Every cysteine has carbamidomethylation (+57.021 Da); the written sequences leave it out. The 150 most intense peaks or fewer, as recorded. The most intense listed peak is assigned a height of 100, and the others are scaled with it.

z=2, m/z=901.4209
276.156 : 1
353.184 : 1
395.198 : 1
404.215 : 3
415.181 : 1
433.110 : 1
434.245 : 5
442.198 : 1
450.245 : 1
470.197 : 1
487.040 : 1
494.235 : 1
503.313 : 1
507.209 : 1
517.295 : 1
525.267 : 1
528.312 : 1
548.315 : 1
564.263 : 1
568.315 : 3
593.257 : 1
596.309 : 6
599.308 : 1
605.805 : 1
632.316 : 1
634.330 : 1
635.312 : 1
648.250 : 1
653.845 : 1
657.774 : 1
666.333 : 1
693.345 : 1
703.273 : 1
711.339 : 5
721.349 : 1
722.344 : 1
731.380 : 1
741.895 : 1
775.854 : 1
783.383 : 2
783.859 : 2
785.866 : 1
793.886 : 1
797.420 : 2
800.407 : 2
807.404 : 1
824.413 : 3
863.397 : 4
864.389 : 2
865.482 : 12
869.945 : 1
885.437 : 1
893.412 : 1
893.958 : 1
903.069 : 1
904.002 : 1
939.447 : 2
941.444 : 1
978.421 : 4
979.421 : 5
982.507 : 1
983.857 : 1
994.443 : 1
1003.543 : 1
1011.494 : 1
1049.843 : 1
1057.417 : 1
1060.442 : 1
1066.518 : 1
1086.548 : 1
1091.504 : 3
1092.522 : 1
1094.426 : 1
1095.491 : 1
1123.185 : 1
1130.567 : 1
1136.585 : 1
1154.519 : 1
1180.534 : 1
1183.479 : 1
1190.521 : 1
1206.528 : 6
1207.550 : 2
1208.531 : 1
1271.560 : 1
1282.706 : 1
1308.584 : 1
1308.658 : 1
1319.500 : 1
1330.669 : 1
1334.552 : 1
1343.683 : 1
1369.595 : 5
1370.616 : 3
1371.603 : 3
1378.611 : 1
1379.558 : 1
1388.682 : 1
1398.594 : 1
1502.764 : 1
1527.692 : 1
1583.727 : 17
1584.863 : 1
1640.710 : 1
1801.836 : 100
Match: FAK(+86.04)YDLDACDIQEK (0.90)
PTMs: hydroxyisobutyrylation on K3; Elemental formula: C79H120N18O28S; Precursor mass error: +1.8 ppm; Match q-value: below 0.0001; Protein: Cyclin-G-associated kinase (Gak, Q99KY4); Position in protein: 681-694; Organism: Mus musculus; Precursor neutral mass: 1800.827 Da; Order not fixed by the main ion series: F1-A2, A8-D10, E13-K14
Marked peaks:
276.156: y2
404.215: y3
517.295: y4
863.397: y7
978.421: y8
1091.504: y9
1206.528: y10
1369.595: y11
1583.727: y12
596.309: b4
711.339: b5
824.413: b6
939.447: b7
783.859: y12-NH3 2+
568.315: a4
1801.836: parent
415.181: int DLDA
507.209: int YDLD
564.263: int AK(+86.04)YD

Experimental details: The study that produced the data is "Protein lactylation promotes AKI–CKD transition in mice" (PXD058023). Sample from Mus musculus. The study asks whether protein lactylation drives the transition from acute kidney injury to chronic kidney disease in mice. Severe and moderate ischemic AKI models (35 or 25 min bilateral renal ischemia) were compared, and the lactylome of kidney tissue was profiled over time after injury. Digestion enzyme: trypsin. Run on timsTOF Pro. Note that fragments of known charge are reported as if singly charged.